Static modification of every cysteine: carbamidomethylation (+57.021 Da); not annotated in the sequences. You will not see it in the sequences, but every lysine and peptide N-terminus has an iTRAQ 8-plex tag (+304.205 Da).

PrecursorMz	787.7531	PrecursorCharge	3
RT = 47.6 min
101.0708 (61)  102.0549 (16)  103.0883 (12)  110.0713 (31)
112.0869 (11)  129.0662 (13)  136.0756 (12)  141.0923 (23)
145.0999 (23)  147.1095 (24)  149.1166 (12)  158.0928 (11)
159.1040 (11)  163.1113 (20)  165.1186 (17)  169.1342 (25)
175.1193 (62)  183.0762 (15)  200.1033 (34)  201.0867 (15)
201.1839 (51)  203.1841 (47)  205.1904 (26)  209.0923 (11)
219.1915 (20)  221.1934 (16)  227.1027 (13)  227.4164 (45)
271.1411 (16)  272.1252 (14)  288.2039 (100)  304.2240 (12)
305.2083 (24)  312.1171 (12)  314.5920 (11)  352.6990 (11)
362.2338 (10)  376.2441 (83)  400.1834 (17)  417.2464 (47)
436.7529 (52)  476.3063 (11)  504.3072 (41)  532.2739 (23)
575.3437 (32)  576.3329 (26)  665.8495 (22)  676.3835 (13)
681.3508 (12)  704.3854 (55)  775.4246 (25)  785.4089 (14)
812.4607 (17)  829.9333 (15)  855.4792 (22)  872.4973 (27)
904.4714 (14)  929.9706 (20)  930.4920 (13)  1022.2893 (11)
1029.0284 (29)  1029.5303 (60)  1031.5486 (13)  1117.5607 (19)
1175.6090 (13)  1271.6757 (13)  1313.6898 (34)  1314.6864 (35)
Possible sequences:
1. AQAEAQQPVFDALRDELR - 0.99
Chemical formula: C95[13C]7H165N30[15N]O33; Calculated mass: 2360.2391 Da; Precursor error: -0.7 ppm; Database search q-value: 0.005; Measured neutral mass: 2360.237 Da; Order not shown by the fragments: P8-D11, A12-R14
Annotated peaks: 288.2039 is y2, 376.2441 is b1, 175.1193 is y1, 101.0708 is immonium Q, 1029.5303 is b16-17(2+) 13C, 704.3854 is b4, 436.7529 is y7(2+), 417.2464 is y3, 504.3072 is b2, 1314.6864 is y11-17 13C, 1313.6898 is y11-17, 200.1033 is int(QA), 575.3437 is b3, 1029.0284 is b16-17(2+), 872.4973 is y7, 775.4246 is b5, 532.2739 is y4, 665.8495 is y11(2+), 855.4792 is y7-17, 1117.5607 is y9-17, 400.1834 is int(QAEA), 102.0549 is immonium E, 183.0762 is int(AE-18), 201.0867 is int(AE), 272.1252 is int(AEA), 785.4089 is y13-17(2+), 1031.5486 is b7, 158.0928 is y1-17, 476.3063 is a2, 112.0869 is immonium R-17

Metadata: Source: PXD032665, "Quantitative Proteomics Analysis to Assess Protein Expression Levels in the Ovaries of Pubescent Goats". The sample was prepared from Capra hircus. The peptides come from proteins digested with trypsin. The instrument was Q Exactive HF.